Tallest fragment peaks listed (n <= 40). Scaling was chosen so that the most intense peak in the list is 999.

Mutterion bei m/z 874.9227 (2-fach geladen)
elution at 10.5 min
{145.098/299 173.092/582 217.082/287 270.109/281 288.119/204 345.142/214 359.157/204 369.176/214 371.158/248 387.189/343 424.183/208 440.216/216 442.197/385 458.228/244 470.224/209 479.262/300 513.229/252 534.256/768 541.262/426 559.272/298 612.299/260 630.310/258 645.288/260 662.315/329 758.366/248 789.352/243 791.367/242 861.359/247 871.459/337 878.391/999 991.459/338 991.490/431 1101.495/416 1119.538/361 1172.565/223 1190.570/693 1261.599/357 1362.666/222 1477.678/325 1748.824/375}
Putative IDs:
1) TAVDTAAQISEQKSNDA, probability 99%
Mods: none
Theoretical neutral mass: 1747.8224 Da
Mass error: +4.8 ppm
Share of listed intensity explained: 77%
Source protein: HLA class I histocompatibility antigen, alpha chain E (HLA-E, P13747)
Location: 155-171
Protein's organism: Homo sapiens
Fragment matches: 534.256 = y5; 662.315 = y6; 791.367 = y7; 878.391 = y8; 991.459 = y9; 1119.538 = y10; 1190.570 = y11; 1261.599 = y12; 1362.666 = y13; 1477.678 = y14; 173.092 = b2; 387.189 = b4; 559.272 = b6; 630.310 = b7; 758.366 = b8; 871.459 = b9; 645.288 = y6-NH3; 861.359 = y8-NH3; 1172.565 = y11-H2O; 369.176 = b4-H2O; 470.224 = b5-H2O; 541.262 = b6-H2O; 612.299 = b7-H2O; 145.098 = a2; 217.082 = int(DT); 270.109 = int(DTA-H2O); 288.119 = int(DTA); 345.142 = int(SEQ); 359.157 = int(DTAA); 458.228 = int(QISE)

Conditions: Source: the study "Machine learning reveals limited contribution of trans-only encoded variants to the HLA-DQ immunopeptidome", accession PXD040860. The sample analysed here came from Homo sapiens. Sample details: run type: fraction series; strain: IHW09090; material: HLA-homozygous B lymphoblastoid cells; medium: RPMI with 15% fetal bovine serum and sodium pyruvate; extract: HLA-DQ-bound peptides (SPVL3 antibody affinity eluate); fraction: RP-HPLC fraction 17. The spectra come from peptides that were not subjected to protease digestion. MS instrument: TripleTOF 5600.